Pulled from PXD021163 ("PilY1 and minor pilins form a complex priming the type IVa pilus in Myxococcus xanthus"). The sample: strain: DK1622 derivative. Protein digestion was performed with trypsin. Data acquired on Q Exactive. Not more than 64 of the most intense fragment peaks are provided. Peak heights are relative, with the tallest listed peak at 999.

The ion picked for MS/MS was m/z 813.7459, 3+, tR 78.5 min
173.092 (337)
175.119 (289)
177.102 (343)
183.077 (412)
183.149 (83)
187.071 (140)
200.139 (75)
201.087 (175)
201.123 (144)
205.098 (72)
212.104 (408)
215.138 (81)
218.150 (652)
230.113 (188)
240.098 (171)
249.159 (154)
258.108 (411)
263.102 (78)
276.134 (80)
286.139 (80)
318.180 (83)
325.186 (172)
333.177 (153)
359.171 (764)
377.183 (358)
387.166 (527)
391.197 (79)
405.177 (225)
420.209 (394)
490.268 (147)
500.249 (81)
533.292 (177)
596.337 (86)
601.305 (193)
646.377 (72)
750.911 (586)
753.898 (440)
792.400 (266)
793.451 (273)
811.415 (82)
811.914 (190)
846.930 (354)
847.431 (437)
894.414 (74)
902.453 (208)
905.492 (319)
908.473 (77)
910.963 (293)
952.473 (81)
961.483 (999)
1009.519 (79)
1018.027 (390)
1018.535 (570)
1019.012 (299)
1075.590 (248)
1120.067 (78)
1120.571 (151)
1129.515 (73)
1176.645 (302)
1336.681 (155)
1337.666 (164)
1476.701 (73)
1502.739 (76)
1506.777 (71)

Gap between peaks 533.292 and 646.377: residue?
gap=113.085; residue=leucine or isoleucine (L/I); residue mass=113.084

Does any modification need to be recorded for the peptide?
No, none.

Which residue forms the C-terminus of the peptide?
Lysine, i.e. K.

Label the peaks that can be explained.
218.150 (y2 +AK); 333.177 (y3 +D); 420.209 (y4 +S); 533.292 (y5 +L); 646.377 (y6 +L); 793.451 (y7 +F); 908.473 (y8 +D); 1336.681 (y12); 1506.777 (y14 +GI); 753.898 (y14 2+); 811.415 (y15 2+ +D); 846.930 (y16 2+ +A); 910.963 (y17 2+ +Q); 961.483 (y18 2+ +T); 1018.027 (y19 2+ +L); 1120.067 (y21 2+ +GF); 201.087 (b2 +EA); 258.108 (b3 +G); 405.177 (b4 +F); 200.139 (y2-H2O); 201.123 (y2-NH3); 902.453 (y17-NH3 2+); 952.473 (y18-H2O 2+); 1009.519 (y19-NH3 2+); 183.077 (b2-H2O); 240.098 (b3-H2O); 387.166 (b4-H2O); 500.249 (b5-H2O); 173.092 (a2); 230.113 (a3); 377.183 (a4); 177.102 (GF-CO internal); 187.071 (AD internal); 205.098 (GF internal); 215.138 (LT internal); 263.102 (DF internal); 276.134 (AGF internal); 286.139 (DGI internal); 318.180 (GFL internal); 490.268 (FLTQ internal); 847.431 (y16 2+ 13C); 1018.535 (y19 2+ 13C); 1120.571 (y21 2+ 13C)

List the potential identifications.
EAGFLTQADGISANRDFLLSDAK - very high

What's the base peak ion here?
The identity of the m/z 961.483 peak is y18 2+: the last 18 residues (TQADGISANRDFLLSDAK), charge 2+.